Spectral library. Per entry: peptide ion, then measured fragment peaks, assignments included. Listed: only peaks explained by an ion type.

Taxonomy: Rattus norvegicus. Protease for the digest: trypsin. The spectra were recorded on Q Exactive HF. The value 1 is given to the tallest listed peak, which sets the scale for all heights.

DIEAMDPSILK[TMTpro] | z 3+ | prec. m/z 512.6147
157.10: 0.04 [internal PS-CO],
167.08: 0.07 [internal PS-H2O],
173.09: 0.04 [internal EA-CO],
183.08: 0.03 [internal EA-H2O],
185.09: 0.09 [internal PS],
201.09: 0.06 [internal EA],
201.12: 0.96 [a2],
213.09: 0.04 [internal DP],
229.12: 0.21 [b2],
243.13: 0.02 [internal IE],
247.07: 0.06 [internal MD],
280.17: 0.05 [internal PSI-H2O],
282.11: 0.08 [internal DPS-H2O],
298.18: 0.04 [internal PSI],
300.12: 0.06 [internal DPS],
305.21: 0.07 [intact tag],
318.11: 0.04 [internal AMD],
358.16: 0.21 [b3],
413.20: 0.02 [internal DPSI],
429.20: 0.21 [b4],
447.15: 0.09 [internal EAMD],
451.32: 1.00 [y1],
560.24: 0.04 [b5],
564.40: 0.79 [y2],
657.25: 0.01 [b6-H2O],
675.27: 0.05 [b6],
677.49: 0.11 [y3],
764.52: 0.08 [y4],
841.34: 0.02 [b8-H2O],
861.57: 0.11 [y5]
Reliability: confident